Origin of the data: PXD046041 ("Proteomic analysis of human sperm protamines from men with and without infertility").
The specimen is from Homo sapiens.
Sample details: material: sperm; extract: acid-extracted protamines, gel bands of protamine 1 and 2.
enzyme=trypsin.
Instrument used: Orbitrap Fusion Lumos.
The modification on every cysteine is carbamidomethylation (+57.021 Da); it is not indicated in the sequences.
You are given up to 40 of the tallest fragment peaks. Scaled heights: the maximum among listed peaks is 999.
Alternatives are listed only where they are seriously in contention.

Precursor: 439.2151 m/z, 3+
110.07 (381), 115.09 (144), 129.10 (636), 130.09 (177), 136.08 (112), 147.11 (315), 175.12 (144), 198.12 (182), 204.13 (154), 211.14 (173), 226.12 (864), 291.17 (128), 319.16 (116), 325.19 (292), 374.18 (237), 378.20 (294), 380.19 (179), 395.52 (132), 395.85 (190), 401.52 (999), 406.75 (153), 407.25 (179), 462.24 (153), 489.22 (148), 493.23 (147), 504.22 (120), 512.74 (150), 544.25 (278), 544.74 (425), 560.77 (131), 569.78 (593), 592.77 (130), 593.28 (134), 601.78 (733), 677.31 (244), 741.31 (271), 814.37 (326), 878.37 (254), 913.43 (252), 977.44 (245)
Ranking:
* IPQVHTM(+15.99)DSSGK | firm
Calculated mass: 1314.6238 Da
Mass error: -0.3 ppm
Cleavages seen: 10 of 11
Source protein: Testis-expressed basic protein 1 (TSBP1, Q5SRN2)
Measured neutral mass: 1314.623 Da
Peak annotations: 110.07 immonium H | 129.10 y1-18 | 130.09 y1-17 | 147.11 y1 | 204.13 y2 | 211.14 b2 | 291.17 y3 | 325.19 PQV internal | 378.20 y4 | 401.52 y11^3 | 462.24 PQVH internal | 489.22 y9^2 | 493.23 y5 | 544.25 y10-18^2 | 544.74 y10-17^2 | 569.78 y11-64^2 | 592.77 y11-18^2 | 593.28 y11-18^2 13C | 601.78 y11^2 | 677.31 y7-64 | 741.31 y7 | 814.37 y8-64 | 878.37 y8 | 913.43 y9-64 | 977.44 y9